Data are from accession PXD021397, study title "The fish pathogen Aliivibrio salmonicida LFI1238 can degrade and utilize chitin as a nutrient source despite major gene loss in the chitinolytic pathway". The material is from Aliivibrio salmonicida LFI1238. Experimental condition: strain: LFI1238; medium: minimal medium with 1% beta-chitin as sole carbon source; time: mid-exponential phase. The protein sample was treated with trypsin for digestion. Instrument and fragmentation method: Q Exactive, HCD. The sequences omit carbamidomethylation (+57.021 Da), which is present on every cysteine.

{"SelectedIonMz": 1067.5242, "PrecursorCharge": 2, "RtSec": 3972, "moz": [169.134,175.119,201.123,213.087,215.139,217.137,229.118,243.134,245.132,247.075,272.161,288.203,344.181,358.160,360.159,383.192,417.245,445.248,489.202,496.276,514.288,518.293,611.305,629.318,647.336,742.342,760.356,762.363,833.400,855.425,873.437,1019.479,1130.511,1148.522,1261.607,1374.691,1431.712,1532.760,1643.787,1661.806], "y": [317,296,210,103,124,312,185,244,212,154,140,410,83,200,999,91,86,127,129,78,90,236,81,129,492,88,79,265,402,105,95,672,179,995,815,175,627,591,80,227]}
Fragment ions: 175.119 = y1+ | 201.123 = internal DL-CO | 215.139 = internal LE-CO | 217.137 = a2+ | 229.118 = internal DL | 243.134 = internal LE | 245.132 = b2+ | 247.075 = internal MD | 272.161 = internal TGL | 288.203 = y2+ | 344.181 = internal LET | 358.160 = internal DLE | 360.159 = b3+ | 417.245 = y3+ | 489.202 = internal MDLE | 518.293 = y4+ | 647.336 = y5+ | 742.342 = b7-H2O+ | 760.356 = b7+ | 762.363 = y6+ | 833.400 = y7+ | 855.425 = b8-H2O+ | 873.437 = b8+ | 1019.479 = y8+ | 1130.511 = y9-H2O+ | 1148.522 = y9+ | 1261.607 = y10+ | 1374.691 = y11+ | 1431.712 = y12+ | 1532.760 = y13+ | 1643.787 = y14-H2O+ | 1661.806 = y14+
Hits:
#1 LMDLETGLIEWADETEIR	0.99
Mods: none; Bonds covered: 16 of 17; From protein: Penicillin-binding protein activator LpoB (VSAL_I1298, B6EK33); Residues: 169-186; Protein's organism: Aliivibrio salmonicida; Neutral mass: 2133.034 Da; Residues whose order the peaks leave open: L1-M2